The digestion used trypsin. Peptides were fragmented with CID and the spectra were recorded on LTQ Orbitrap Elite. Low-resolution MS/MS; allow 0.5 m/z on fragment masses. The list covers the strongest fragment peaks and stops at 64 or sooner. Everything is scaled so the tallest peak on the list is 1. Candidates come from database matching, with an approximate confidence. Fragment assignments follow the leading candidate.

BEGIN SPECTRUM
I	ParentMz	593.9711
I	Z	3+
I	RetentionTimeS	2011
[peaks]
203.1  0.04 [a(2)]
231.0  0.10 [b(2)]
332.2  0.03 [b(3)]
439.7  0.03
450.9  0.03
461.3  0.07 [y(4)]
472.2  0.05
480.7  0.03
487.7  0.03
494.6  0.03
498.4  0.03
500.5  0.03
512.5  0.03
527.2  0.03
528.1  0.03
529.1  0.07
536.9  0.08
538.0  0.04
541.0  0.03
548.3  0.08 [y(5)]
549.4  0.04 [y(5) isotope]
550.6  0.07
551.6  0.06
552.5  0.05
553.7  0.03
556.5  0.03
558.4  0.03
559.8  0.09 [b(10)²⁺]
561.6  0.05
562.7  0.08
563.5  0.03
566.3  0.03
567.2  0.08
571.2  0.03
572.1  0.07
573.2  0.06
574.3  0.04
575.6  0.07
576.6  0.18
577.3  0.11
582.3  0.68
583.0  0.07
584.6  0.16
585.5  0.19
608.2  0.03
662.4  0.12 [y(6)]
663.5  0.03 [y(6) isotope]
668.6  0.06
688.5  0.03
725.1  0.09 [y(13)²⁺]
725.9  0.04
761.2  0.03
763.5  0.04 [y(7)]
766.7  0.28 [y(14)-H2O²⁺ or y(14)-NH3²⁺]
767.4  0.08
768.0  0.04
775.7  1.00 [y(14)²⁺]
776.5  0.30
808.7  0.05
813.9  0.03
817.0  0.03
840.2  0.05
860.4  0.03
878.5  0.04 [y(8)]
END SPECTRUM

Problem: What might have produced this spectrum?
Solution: TETIKTVEDTNSNSIK (99%)

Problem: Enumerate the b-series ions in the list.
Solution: b2, b3 and b10.

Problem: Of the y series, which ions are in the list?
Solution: y4, y5, y6, y7, y8, y13 and y14.

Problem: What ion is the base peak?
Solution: The ion at m/z 775.7 is y(14)²⁺, corresponding to the last 14 residues (TIKTVEDTNSNSIK), charge 2+.